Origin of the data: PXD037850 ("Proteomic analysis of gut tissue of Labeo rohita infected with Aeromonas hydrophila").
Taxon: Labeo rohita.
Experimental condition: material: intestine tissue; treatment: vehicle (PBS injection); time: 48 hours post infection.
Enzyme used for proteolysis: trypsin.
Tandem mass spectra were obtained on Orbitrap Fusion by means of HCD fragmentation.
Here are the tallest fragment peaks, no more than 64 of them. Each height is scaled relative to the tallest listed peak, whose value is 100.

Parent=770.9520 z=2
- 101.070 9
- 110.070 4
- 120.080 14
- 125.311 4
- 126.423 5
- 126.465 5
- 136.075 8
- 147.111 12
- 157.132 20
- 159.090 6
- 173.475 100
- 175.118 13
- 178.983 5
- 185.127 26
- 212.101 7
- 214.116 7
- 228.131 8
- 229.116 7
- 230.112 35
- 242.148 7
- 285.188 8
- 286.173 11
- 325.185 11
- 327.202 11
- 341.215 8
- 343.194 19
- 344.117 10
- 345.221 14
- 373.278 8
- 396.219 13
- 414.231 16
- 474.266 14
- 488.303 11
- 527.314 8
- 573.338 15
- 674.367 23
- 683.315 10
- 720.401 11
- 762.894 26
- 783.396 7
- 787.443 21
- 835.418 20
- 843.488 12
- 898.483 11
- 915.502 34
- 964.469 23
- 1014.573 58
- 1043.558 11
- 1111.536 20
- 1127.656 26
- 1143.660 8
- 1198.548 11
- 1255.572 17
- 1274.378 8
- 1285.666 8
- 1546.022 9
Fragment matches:
- y1, 147.111
- y3, 373.278
- y4, 488.303
- y6, 674.367
- y7, 787.443
- y8, 915.502
- y9, 1014.573
- y10, 1127.656
- b2, 185.127
- b3, 286.173
- b4, 414.231
- b5, 527.314
- y8-NH3, 898.483
- b4-H2O, 396.219
- a2, 157.132
- LTQ-H2O internal, 325.185
- QIV internal, 341.215
- LTQ internal, 343.194
- immonium Q, 101.070
Best match: ALTQIVQIADDLLK, 99%
PTMs: none
Chemical formula: C69H121N17O22
Calculated monoisotopic mass: 1539.8872 Da
Neutral mass: 1539.889 Da
Stretches of unproven order: A1-L2, A9-D10